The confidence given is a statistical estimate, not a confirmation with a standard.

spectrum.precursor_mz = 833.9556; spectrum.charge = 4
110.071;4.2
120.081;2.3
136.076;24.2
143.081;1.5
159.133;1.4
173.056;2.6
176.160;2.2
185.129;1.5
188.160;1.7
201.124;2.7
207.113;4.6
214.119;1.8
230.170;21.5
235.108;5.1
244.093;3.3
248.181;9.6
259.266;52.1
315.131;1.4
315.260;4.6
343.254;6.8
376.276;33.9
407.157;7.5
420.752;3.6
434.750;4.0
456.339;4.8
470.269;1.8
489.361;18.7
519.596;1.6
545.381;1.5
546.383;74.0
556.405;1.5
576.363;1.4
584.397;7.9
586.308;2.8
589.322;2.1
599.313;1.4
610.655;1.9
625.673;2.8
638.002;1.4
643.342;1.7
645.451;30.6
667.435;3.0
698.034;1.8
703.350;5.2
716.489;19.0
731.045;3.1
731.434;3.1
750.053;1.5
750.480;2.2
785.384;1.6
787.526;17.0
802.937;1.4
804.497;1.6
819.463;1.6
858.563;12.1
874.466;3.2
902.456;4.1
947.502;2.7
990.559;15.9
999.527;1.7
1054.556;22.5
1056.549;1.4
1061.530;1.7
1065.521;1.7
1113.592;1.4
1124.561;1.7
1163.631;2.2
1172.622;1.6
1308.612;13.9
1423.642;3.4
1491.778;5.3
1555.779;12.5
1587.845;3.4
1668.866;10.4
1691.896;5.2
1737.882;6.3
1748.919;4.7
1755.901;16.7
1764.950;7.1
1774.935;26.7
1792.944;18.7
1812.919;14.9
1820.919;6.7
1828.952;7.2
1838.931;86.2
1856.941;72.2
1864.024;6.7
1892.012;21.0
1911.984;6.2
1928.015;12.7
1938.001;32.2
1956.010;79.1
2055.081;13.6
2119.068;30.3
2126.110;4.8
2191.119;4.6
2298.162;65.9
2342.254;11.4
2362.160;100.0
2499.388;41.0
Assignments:
m/z 2362.160: b19
m/z 1838.931: b14-H2O
m/z 1956.010: b15
m/z 546.383: y3
m/z 1856.941: b14
m/z 2298.162: b19-CH4SO
m/z 376.276: y1
m/z 1938.001: b15-H2O
m/z 645.451: y4
m/z 2119.068: b16
m/z 136.076: imm Y
m/z 1054.556: b7
m/z 230.170: tag ion
m/z 1892.012: b15-CH4SO
m/z 716.489: y5
m/z 1792.944: b14-CH4SO
m/z 489.361: y2
m/z 787.526: y6
m/z 1755.901: b13
m/z 990.559: b7-CH4SO
m/z 2055.081: b16-CH4SO
m/z 1928.015: a15
m/z 1555.779: b11
m/z 858.563: y7
m/z 1668.866: b12
m/z 584.397: b3
m/z 407.157: int YAGD
m/z 1828.952: a14
m/z 343.254: b1
m/z 1737.882: b13-H2O
m/z 1491.778: b11-CH4SO
m/z 1691.896: b13-CH4SO
m/z 235.108: int YA
m/z 456.339: b2
m/z 2126.110: b17-CH4SO
m/z 315.260: a1
m/z 207.113: int YA-CO
m/z 110.071: imm H
m/z 434.750: b5²⁺
m/z 244.093: int AGD
m/z 731.434: b4
m/z 667.435: b4-CH4SO
m/z 201.124: int IS
m/z 173.056: int GD
m/z 470.269: b6²⁺
m/z 214.119: int AAA
m/z 1124.561: b8-NH3
m/z 804.497: b5-CH4SO
m/z 185.129: int IA
m/z 143.081: int AA
m/z 556.405: a3
Likeliest peptide: [+229.1629]-ILQM[+15.9949]HAN[+0.9840]SREEISTVYAGDIAAAVGLK[+229.1629]
Confidence: very strong, 98%
Other candidates: none
Molecular formula: C140[13C]8H244N36[15N]2O46S; Error: +2.4 ppm; Intensity explained: 77%; Cleavages seen: 21 of 26; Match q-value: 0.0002; Source protein: Elongation factor G (fusA, P80868); Residues: 354-380; Organism: Bacillus subtilis; Precursor neutral mass: 3331.793 Da; Stretches of unproven order: S8-E11, A17-D19

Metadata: Organism: Bacillus subtilis PY79. Conditions of this sample: strain: PY79; material: mature spores; extract: high pH reversed-phase peptide fraction; fraction: 5. Proteins were subjected to digestion with trypsin. Acquired on Orbitrap Fusion.